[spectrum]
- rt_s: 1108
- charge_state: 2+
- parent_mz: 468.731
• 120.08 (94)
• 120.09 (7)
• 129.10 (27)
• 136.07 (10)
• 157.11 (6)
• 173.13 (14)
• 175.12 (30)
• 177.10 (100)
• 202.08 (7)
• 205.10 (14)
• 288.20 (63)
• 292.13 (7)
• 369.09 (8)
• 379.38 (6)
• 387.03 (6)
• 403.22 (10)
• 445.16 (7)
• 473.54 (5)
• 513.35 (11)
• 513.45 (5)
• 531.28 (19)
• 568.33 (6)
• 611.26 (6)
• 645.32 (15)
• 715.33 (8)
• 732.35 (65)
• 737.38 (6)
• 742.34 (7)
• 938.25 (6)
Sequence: GFSNQDIR [99%]
Elemental formula: C39H61N13O14
Matched intensity: 76%
Annotation: 175.12 -> y(1), 288.20 -> y(2), 403.22 -> y(3), 531.28 -> y(4), 645.32 -> y(5), 732.35 -> y(6), 205.10 -> b(2), 292.13 -> b(3), 715.33 -> y(6)-17, 177.10 -> a(2), 202.08 -> internal SN, 445.16 -> internal SNQD, 120.08 -> immonium F

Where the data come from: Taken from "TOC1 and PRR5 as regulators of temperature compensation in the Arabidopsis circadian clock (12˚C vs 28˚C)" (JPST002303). Species sampled: Arabidopsis thaliana. Enzyme: trypsin. Precursors were fragmented using HCD; instrument: Orbitrap Exploris 480.